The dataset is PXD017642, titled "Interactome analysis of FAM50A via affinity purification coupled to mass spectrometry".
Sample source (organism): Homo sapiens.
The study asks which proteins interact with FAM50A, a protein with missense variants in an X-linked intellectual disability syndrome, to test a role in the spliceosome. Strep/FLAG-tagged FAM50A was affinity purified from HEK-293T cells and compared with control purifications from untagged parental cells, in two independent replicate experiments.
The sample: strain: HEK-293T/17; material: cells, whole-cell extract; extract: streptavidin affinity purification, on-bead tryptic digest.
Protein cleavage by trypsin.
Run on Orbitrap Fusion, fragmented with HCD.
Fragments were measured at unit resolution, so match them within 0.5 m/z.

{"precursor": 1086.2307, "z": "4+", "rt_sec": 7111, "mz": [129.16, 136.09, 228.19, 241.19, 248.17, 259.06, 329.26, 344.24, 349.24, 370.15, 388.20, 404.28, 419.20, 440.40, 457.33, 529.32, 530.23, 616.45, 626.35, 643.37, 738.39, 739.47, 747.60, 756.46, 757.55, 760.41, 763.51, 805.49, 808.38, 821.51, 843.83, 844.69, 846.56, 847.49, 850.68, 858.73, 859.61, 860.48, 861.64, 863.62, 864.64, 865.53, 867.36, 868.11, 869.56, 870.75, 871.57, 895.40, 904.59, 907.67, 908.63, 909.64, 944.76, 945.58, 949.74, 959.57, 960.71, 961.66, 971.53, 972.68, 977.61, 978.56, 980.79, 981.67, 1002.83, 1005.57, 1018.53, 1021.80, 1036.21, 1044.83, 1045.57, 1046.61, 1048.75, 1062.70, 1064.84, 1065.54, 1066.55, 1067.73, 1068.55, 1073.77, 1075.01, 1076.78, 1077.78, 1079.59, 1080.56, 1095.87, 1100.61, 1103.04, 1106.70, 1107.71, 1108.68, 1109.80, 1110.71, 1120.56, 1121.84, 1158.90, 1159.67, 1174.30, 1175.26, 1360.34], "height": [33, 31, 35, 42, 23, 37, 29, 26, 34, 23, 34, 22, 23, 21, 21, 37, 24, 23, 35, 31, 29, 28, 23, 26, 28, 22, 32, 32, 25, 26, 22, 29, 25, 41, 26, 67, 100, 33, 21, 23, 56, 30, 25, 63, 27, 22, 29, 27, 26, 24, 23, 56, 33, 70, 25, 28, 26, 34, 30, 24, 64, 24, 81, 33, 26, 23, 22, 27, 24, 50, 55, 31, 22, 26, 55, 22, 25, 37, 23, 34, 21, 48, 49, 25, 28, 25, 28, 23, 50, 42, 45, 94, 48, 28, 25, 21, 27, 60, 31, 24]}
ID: KISSLSFTLEEEEEGGEEEEEAAMYEEEMEREEITTK at M+1
Confidence: fairly confident
Modified residues: none | Calculated monoisotopic mass: 4339.8883 Da | Explained intensity: 26% | Backbone bonds with an ion: 15 of 36 | Source protein: Protein FAM50A (FAM50A, Q14320) | Protein's organism: Homo sapiens | Measured neutral mass: 4340.894 Da (M+1 peak)
Peak identities: y18++ (1109.80); b9+ (977.61); y19++ (1174.30); y14++ (909.64); b8+ (864.64); b10+ (1106.70); b10+ isotope (1107.71); b5+ (529.32); y3+ (349.24); y1-H2O+ (129.16); b7+ (763.51); Imm-Y (136.09); b8+ isotope (865.53); b3+ (329.26); b9-H2O+ (959.57); b19++ (1062.70); b8-H2O+ (846.56); b9+ isotope (978.56); y23++ (1360.34); b13++ (747.60); y8+ (1005.57); y2+ (248.17); b6+ (616.45)